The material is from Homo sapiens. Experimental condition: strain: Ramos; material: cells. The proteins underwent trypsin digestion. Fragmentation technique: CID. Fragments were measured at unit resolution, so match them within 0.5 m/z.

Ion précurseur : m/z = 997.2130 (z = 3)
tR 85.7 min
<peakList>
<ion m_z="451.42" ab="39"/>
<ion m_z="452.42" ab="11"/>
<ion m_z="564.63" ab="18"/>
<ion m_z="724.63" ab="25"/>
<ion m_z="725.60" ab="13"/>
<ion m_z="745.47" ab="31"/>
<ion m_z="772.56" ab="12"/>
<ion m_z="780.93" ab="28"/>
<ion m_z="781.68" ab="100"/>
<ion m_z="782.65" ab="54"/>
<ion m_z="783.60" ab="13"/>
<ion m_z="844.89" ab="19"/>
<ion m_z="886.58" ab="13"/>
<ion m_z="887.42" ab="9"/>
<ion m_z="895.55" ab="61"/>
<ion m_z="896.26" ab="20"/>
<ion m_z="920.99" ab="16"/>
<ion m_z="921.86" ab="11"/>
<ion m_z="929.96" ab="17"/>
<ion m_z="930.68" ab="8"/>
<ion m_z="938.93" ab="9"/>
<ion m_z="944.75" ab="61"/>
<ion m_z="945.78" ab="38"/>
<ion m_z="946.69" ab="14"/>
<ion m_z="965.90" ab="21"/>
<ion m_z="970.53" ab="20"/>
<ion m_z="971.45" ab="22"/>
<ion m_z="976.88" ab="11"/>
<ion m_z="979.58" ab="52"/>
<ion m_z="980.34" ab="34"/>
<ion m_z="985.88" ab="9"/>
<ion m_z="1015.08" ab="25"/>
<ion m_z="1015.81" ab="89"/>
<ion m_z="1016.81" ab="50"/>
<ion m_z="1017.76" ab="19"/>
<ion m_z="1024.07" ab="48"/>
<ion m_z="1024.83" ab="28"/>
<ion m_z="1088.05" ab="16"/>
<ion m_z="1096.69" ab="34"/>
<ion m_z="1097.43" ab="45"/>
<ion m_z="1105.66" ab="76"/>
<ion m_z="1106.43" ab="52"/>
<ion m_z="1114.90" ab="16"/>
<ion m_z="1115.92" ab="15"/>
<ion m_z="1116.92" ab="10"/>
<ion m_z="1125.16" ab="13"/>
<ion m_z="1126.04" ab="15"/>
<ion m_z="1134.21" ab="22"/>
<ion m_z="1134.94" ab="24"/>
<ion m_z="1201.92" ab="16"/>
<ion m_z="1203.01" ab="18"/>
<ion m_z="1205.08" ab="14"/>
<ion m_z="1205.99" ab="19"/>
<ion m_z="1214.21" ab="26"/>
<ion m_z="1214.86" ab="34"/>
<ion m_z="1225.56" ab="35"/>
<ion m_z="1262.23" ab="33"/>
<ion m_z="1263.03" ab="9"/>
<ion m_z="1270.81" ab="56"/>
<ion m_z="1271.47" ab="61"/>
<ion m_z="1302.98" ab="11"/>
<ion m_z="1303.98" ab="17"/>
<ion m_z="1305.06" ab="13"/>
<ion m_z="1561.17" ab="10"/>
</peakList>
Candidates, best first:
* DK(tmtpro)VLTAEELNAAQTSVAYGC(cam)IK(tmtpro) (confidence 99%)
PTMs: a TMTpro tag on K2, carbamidomethylation on C20 and a TMTpro tag on K22; Precursor error: +2.8 ppm; Share of listed intensity explained: 35%; Backbone bonds with an ion: 11 of 21; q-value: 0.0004; Source protein: Arginine--tRNA ligase, cytoplasmic (RARS1, P54136); Neutral mass: 2988.617 Da
Assigned peaks:
| m/z | ion |
|---|---|
| 451.42 | y1 |
| 564.63 | y2 |
| 724.63 | y3 |
| 781.68 | y4 |
| 944.75 | y5 |
| 1015.81 | y6 |
| 1114.90 | y7 |
| 1201.92 | y8 |
| 1302.98 | y9 |
| 1303.98 | b9 |
| 780.93 | b12^2 |
| 844.89 | b13^2 |
| 938.93 | b15^2 |
| 452.42 | y1 M+1 |
| 725.60 | y3 M+1 |
| 782.65 | y4 M+1 |
| 945.78 | y5 M+1 |
| 1016.81 | y6 M+1 |
| 1305.06 | b9 M+1 |